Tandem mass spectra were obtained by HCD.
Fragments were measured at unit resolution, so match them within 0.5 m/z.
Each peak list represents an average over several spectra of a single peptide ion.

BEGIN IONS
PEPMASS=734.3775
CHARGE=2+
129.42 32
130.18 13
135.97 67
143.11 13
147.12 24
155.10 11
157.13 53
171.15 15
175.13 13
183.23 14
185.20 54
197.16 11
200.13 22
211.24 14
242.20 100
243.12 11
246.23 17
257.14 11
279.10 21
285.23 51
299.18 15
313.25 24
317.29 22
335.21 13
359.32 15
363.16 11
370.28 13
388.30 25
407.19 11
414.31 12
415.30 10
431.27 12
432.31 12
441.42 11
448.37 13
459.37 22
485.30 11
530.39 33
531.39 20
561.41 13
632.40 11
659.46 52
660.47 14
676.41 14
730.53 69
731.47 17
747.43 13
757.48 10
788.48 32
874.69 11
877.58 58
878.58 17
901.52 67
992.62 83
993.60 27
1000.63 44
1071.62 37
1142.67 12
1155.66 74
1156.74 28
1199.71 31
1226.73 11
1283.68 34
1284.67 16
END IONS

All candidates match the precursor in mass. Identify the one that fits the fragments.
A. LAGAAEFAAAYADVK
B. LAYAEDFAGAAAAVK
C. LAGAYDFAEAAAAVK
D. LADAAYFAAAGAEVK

Best fit: C
Ion matches (b and y): 11 for A, 8 for B, 16 for C and 5 for D.

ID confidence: secure
Peaks accounted for: 135.97 imm Y; 147.12 y1; 157.13 a2; 185.20 b2; 242.20 b3; 246.23 y2; 285.23 a4; 299.18 y3-H2O; 313.25 b4; 317.29 y3; 370.28 y4-H2O; 388.30 y4; 441.42 y5-H2O; 448.37 a5; 459.37 y5; 530.39 y6; 659.46 y7; 660.47 y7 isotope; 730.53 y8; 731.47 y8 isotope; 877.58 y9; 878.58 y9 isotope; 992.62 y10; 993.60 y10 isotope; 1155.66 y11; 1156.74 y11 isotope; 1226.73 y12; 1283.68 y13; 1284.67 y13 isotope